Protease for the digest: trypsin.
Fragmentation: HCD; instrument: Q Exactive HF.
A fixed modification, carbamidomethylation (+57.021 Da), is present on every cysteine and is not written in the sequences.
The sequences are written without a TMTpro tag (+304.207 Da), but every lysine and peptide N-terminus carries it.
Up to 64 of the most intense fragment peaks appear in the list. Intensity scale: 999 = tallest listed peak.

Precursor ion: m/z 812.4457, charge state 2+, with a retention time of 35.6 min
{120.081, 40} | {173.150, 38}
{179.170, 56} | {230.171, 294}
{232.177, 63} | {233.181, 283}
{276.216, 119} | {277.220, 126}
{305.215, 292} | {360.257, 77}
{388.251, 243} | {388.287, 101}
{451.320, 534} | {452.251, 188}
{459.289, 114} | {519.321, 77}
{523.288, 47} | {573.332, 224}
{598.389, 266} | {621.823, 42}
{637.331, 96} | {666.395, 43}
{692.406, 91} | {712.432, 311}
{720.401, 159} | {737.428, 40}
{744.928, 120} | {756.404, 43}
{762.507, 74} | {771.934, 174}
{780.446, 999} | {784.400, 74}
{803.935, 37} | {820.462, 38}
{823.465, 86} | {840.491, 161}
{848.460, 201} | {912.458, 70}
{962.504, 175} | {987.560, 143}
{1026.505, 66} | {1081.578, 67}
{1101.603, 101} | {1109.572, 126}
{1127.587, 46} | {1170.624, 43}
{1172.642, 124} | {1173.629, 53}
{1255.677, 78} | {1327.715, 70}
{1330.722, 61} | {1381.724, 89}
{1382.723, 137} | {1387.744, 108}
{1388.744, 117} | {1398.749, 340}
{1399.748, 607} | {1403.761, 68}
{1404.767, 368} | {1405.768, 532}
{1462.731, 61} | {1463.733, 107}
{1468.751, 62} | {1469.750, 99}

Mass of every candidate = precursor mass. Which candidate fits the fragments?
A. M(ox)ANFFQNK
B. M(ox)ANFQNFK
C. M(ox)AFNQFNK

The peptide is M(ox)ANFQNFK (B). Looking at matched b and y ions, we get 9 for A, 13 for B and 9 for C.

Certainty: confident
Explained peaks: immonium F at 120.08, intact tag at 305.22, y_1 at 451.32, b_1 at 452.25, b_2-CH4SO at 459.29, b_2 at 523.29, b_3-CH4SO at 573.33, y_2 at 598.39, b_3 at 637.33, y_3 at 712.43, b_4-CH4SO at 720.40, a_4 at 756.40, precursor-CH4SO²⁺ at 780.45, b_4 at 784.40, precursor-NH3²⁺ at 803.94, y_4-NH3 at 823.47, y_4 at 840.49, b_5-CH4SO at 848.46, b_5 at 912.46, b_6-CH4SO at 962.50, y_5 at 987.56, b_6 at 1026.51, y_6 at 1101.60, b_7-CH4SO at 1109.57, y_7 at 1172.64